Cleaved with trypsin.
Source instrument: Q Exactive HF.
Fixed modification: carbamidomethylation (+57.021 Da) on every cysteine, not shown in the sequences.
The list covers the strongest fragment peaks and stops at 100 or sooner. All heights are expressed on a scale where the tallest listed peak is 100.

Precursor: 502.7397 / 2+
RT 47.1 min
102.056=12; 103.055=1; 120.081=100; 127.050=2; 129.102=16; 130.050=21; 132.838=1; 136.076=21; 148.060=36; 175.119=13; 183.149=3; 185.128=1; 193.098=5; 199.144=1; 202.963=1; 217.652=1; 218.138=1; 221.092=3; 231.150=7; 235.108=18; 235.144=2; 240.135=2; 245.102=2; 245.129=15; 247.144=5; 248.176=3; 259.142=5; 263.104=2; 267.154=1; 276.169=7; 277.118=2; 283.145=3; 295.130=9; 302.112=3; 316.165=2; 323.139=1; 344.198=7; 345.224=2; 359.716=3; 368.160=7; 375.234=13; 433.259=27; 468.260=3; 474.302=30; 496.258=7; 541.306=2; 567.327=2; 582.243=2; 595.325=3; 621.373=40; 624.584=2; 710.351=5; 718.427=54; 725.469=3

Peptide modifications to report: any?
No, none.

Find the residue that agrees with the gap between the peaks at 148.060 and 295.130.
Gap: 147.070 | Match: phenylalanine (F) | Residue mass: 147.068

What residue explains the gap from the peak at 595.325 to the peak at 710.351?
A residue mass of 115.027, that of aspartate (D), matches the observed gap of 115.026.

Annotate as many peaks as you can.
y1 +E at 148.06, y2 +F at 295.13, b2 +KF at 276.17, b4 +GY at 496.26, b5 +V at 595.33, b6 +D at 710.35, y1-H2O at 130.05, y2-H2O at 277.12, b2-NH3 at 259.14, b3-NH3 at 316.17, a2 at 248.18, a4 at 468.26, a5 at 567.33, internal-GY-CO at 193.10, internal-GY at 221.09, internal-DF-CO at 235.11, internal-DF at 263.10, internal-FGY at 368.16, immonium E at 102.06, immonium F at 120.08, immonium Y at 136.08

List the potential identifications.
{"KFGYVDFE": "secure, 98%"}

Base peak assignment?
That peak, m/z 120.081, is immonium F: the immonium ion of phenylalanine.

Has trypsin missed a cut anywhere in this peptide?
1 (after K1).